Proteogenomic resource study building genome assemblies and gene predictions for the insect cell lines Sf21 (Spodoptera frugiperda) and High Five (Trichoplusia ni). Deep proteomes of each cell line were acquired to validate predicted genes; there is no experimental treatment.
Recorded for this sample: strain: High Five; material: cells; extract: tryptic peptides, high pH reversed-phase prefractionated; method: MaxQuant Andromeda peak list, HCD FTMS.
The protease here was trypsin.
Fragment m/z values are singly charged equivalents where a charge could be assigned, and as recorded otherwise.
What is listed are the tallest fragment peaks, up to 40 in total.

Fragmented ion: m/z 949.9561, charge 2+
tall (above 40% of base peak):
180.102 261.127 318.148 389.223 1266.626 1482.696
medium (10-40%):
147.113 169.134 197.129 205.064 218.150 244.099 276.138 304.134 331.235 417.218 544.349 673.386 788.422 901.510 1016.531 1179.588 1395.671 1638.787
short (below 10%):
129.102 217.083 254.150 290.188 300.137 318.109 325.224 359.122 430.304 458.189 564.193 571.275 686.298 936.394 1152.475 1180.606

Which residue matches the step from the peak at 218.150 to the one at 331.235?
They sit 113.085 apart, and that matches leucine or isoleucine (L/I) (residue mass 113.084).

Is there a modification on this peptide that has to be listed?
Yes, as follows: oxidation on M2.

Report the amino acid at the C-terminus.
It is lysine (K).

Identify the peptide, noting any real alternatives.
LM(+15.99)GVSESYDLDENVLAK
How sure: confident, 99%

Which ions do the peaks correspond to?
y1-H2O = 129.102 | y1 = 147.113 | b2-CH4SO = 197.129 | internal M(+15.99)G = 205.064 | internal SE = 217.083 | y2 = 218.150 | b3-CH4SO = 254.150 | b2 = 261.127 | b3-H2O = 300.137 | internal M(+15.99)GV = 304.134 | b3 = 318.148 | y3 = 331.235 | internal DEN = 359.122 | a4 = 389.223 | b4 = 417.218 | y4 = 430.304 | internal DENV = 458.189 | y5 = 544.349 | y6 = 673.386 | y7 = 788.422 | y8 = 901.510 | y9 = 1016.531 | y10 = 1179.588 | y11 = 1266.626 | y12 = 1395.671 | y13 = 1482.696 | y15 = 1638.787

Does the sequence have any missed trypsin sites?
Missed sites: 0.

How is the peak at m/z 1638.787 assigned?
Assignment for m/z 1638.787: y15, i.e. the last 15 residues (GVSESYDLDENVLAK), charge 1+.